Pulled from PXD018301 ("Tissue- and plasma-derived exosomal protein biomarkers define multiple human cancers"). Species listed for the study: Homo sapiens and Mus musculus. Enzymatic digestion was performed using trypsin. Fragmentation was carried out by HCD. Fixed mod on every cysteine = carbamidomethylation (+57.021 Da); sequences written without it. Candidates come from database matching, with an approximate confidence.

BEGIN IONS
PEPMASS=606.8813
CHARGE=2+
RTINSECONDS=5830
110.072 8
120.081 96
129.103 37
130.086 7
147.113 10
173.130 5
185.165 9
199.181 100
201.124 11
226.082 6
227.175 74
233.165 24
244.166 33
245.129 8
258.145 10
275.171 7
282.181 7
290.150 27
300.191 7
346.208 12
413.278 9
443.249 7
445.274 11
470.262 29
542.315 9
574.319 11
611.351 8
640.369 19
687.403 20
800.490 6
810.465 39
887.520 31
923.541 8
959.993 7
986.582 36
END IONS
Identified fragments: 129.10 y1-H2O+, 130.09 y1-NH3+, 147.11 y1+, 173.13 int(SL-CO), 199.18 a2+, 201.12 int(SL), 227.18 b2+, 258.15 y2-NH3+, 275.17 y2+, 282.18 int(LVS-H2O), 300.19 int(LVS), 346.21 y3+, 413.28 b4+, 443.25 int(SLIE), 445.27 y4+, 574.32 y5+, 687.40 y6+, 800.49 y7+, 887.52 y8+, 986.58 y9+
Best match: ILVSLIEVAQK
Probability: 0.99
PTMs: none
Elemental formula: C56H101N13O16
Error: -0.7 ppm
Matched intensity: 56%
Bond coverage: 9 of 10
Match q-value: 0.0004
Observed mass: 1211.748 Da